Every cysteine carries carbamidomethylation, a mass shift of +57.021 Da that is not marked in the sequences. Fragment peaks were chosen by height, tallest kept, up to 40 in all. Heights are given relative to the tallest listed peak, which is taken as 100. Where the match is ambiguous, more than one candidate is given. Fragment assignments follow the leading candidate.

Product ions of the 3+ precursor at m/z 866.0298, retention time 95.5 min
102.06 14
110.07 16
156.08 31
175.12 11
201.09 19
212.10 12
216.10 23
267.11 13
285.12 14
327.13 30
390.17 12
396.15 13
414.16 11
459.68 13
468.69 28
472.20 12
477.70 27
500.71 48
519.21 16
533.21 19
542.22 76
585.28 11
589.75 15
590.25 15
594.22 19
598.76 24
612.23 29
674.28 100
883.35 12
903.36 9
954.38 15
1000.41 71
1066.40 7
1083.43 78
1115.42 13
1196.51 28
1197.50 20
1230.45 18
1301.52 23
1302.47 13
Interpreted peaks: y5 = 674.28 | b10 = 1083.43 | b10++ = 542.22 | y8 = 1000.41 | y8++ = 500.71 | y1 = 156.08 | internal DPN = 327.13 | b5 = 612.23 | b11 = 1196.51 | b9-H2O++ = 468.69 | b9++ = 477.70 | b11++ = 598.76 | b5-H2O = 594.22 | b10-H2O++ = 533.21 | internal AE = 201.09 | y10 = 1230.45 | internal PYEE = 519.21 | H immonium = 110.07 | b9 = 954.38 | b11-H2O++ M+1 = 590.25 | b11-H2O++ = 589.75 | a1 = 102.06 | y2 = 285.12 | y3-H2O = 396.15 | y9 = 1115.42 | y2-H2O = 267.11 | internal PN = 212.10 | internal PYE = 390.17 | internal PSSAE = 472.20 | b8 = 883.35 | y3 = 414.16 | y7 = 903.36
Putative peptide: EDHETPSSAELVADDPNDPYEEH
ID confidence: 99%
Elemental formula: C108H154N28O47
Calculated mass: 2595.0521 Da
Error: +5.9 ppm
Explained intensity: 88%
Bonds covered: 13 of 22
Protein: Mitochondrial intermembrane space import and assembly protein 40 (CHCHD4, Q8N4Q1)
Protein positions: 18-40
Species: Homo sapiens
Residues the ladder does not order: E1-T5, P6-S8, V12-A13, N17-D18, P19-Y20

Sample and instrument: Organism of origin: Homo sapiens. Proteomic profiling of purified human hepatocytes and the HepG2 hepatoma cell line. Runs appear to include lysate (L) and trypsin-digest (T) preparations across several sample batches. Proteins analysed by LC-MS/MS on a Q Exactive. The sample: method: Q Exactive, LC-MS/MS. Peptides were fragmented with HCD.